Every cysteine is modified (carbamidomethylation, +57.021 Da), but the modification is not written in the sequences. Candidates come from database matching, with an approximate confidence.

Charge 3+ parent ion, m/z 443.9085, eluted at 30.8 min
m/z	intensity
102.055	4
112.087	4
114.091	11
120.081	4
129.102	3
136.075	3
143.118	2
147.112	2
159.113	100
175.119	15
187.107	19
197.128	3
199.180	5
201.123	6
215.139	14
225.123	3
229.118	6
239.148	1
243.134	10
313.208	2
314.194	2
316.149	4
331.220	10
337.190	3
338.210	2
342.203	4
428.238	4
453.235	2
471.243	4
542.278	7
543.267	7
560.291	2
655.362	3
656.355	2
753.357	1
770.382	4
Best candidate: SVELIDIGGN[Deamidated]RR, 0.98
Mods: deamidation on N10; Calculated monoisotopic mass: 1328.7048 Da; Mass error: -0.9 ppm; Share of listed intensity explained: 81%; Cleavages seen: 6 of 11; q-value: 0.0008; Taxon: Helicobacter pylori; Order not fixed by the main ion series: S1-V2, L4-D6, G8-N10
Peak labels:
- 102.055: imm E
- 112.087: imm R-NH3
- 159.113: a2
- 175.119: y1
- 187.107: b2
- 201.123: int. VE-CO
- 215.139: int. EL-CO
- 225.123: int. EL-H2O
- 229.118: int. VE
- 243.134: int. EL
- 313.208: y2-H2O
- 314.194: y2-NH3
- 316.149: b3
- 331.220: y2
- 337.190: y6^2+
- 342.203: int. VEL
- 428.238: y3-H2O
- 471.243: int. ELID
- 543.267: y5-NH3
- 560.291: y5
- 770.382: y7-H2O

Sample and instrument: Recorded for this sample: organism: Helicobacter pylori. Cleavage enzyme: trypsin.